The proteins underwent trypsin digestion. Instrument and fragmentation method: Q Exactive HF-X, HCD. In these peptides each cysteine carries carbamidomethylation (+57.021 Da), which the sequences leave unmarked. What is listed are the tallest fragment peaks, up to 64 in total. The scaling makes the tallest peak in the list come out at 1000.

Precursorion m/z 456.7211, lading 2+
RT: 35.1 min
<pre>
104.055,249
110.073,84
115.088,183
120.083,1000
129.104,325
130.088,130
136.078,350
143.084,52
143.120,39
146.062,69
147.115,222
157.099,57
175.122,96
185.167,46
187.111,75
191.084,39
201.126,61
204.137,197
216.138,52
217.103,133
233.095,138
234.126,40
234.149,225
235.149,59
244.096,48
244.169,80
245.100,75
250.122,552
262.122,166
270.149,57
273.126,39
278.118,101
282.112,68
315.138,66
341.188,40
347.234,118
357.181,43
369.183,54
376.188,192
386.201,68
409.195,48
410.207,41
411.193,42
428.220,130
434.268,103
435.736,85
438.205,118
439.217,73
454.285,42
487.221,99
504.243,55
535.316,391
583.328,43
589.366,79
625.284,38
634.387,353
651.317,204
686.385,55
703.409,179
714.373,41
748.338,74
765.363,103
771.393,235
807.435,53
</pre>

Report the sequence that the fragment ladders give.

At charge 2+, a precursor m/z of 456.7211 gives a neutral mass of 911.428 Da.

In the y series, reading runs from the C-terminus and begins at water plus a proton (19.018):
y1 147.115: +128.097 = K
y2 204.137: +57.022 = G
y4 376.188: +172.051 = a mass that would fit D + G
y5 504.243: +128.055 = Q
y6 651.317: +147.074 = F
y7 765.363: +114.046 = N
From the end of the y ladder to the whole peptide (MH+): 147.07 = F

b series, reading in from the N-terminus, initial value a proton (1.007):
b2 262.122: +261.115 = a mass that would fit F + N
b3 409.195: +147.073 = F

From these steps alone: FNFQ<gap 172.051>GK.

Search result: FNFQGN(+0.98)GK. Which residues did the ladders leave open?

GN(+0.98) weighs 172.048, for the gap of 172.051.
Peptide mass: 911.414 Da (calculated).

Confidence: very high, 98%
Fragment assignments:
120.083 imm. F
129.104 y1-18
130.088 y1-17
147.115 y1
187.111 y2-17
204.137 y2
234.126 a2
262.122 b2
376.188 y4
409.195 b3
487.221 y5-17
504.243 y5
651.317 y6
748.338 y7-17
765.363 y7